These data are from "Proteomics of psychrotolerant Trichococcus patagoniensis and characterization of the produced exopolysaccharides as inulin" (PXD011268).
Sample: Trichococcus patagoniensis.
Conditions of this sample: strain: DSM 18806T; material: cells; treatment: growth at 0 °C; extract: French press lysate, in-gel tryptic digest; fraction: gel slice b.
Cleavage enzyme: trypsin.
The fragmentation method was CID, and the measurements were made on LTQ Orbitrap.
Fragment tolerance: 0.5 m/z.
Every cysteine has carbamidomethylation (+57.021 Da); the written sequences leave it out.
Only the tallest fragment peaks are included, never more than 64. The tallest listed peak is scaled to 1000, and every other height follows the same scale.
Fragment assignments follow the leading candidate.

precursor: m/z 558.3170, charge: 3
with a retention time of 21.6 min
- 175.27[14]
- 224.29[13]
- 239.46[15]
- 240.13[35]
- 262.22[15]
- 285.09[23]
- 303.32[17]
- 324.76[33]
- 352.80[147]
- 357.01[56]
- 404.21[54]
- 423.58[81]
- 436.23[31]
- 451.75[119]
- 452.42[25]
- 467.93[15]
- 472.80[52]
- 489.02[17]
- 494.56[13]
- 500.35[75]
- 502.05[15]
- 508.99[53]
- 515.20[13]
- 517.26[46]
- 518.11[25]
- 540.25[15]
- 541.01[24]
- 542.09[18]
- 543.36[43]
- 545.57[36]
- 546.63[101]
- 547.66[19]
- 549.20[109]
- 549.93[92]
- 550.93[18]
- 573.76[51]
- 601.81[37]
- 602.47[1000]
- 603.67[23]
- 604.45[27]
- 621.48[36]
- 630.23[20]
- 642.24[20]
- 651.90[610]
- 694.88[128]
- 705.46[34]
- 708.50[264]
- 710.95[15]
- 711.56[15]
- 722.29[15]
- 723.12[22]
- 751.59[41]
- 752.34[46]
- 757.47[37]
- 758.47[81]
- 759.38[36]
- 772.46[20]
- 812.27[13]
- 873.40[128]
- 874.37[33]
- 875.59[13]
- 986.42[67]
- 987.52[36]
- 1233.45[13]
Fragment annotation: 436.23: y_7^2+ | 573.76: y_9^2+ +FQ | 602.47: y_10^2+ +G | 651.90: y_11^2+ +V | 708.50: y_12^2+ +I | 472.80: y_12^3+ | 772.46: y_13^2+ +Q | 240.13: b_2-18
Ranked matches:
#1 EQIVGFQTEKPLKR, high
Modified residues: none; Formula: C75H125N21O22; Theoretical neutral mass: 1671.9308 Da; Precursor mass error: -1.0 ppm; Bond coverage: 6 of 13; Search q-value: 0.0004; Protein: Formate acetyltransferase (C8U37_10827, A0A2T5IKY9); Protein's organism: Trichococcus patagoniensis